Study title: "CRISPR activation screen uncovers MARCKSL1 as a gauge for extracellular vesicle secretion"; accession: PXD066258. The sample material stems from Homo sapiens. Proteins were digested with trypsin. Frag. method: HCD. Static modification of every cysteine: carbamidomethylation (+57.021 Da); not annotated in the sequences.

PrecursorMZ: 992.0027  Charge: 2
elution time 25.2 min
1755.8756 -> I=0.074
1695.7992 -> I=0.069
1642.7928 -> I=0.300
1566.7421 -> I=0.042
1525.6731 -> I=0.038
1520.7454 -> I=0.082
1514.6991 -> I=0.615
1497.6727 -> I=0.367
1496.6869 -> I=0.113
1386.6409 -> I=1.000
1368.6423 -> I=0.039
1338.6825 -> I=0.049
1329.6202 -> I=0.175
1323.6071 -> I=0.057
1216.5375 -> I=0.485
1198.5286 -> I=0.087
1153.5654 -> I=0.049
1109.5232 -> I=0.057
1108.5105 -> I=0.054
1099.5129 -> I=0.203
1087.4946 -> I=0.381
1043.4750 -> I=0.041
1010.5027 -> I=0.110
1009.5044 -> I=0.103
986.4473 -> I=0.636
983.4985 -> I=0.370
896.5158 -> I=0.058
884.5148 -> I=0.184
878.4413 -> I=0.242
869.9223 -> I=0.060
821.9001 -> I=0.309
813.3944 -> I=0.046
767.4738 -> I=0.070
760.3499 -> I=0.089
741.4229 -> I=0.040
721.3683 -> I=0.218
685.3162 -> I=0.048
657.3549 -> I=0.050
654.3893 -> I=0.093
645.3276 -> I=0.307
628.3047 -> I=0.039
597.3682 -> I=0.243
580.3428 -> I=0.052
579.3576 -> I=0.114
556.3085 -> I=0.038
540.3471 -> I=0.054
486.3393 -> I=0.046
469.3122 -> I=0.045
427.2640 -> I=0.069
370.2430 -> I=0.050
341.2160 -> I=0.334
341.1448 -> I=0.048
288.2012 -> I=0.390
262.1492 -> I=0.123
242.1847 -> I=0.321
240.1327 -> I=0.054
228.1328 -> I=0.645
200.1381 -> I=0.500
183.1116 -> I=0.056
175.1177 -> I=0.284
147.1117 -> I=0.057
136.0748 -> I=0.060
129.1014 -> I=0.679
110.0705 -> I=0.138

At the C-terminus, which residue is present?
R, arginine.

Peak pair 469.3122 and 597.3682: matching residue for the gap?
With a residue mass of 128.0586, glutamine (Q) matches the gap of 128.0560.

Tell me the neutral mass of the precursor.
It comes to 1981.991 Da, via (m/z − 1.00728) × 2.

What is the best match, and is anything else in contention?
NILKQGIETPEDQNDLR
Certainty: 99%

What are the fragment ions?
175.12 = y1 | 288.20 = y2 | 645.33 = y5 | 760.35 = y6 | 986.45 = y8 | 1087.49 = y9 | 1216.54 = y10 | 1329.62 = y11 | 1386.64 = y12 | 1514.70 = y13 | 1642.79 = y14 | 821.90 = y14^2 | 1755.88 = y15 | 878.44 = y15^2 | 228.13 = b2 | 341.22 = b3 | 469.31 = b4 | 597.37 = b5 | 654.39 = b6 | 767.47 = b7 | 896.52 = b8 | 1338.68 = b12 | 1695.80 = b15 | 628.30 = y5-17 | 1198.53 = y10-18 | 1368.64 = y12-18 | 685.32 = y12-17^2 | 1496.69 = y13-18 | 1497.67 = y13-17 | 813.39 = y14-17^2 | 869.92 = y15-17^2 | 579.36 = b5-18 | 580.34 = b5-17 | 200.14 = a2 | 983.50 = p-17^2 | 242.18 = int. LK | 370.24 = int. LKQ | 427.26 = int. LKQG

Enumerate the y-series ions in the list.
y1, y2, y5, y6, y8, y9, y10, y11, y12, y13, y14 and y15.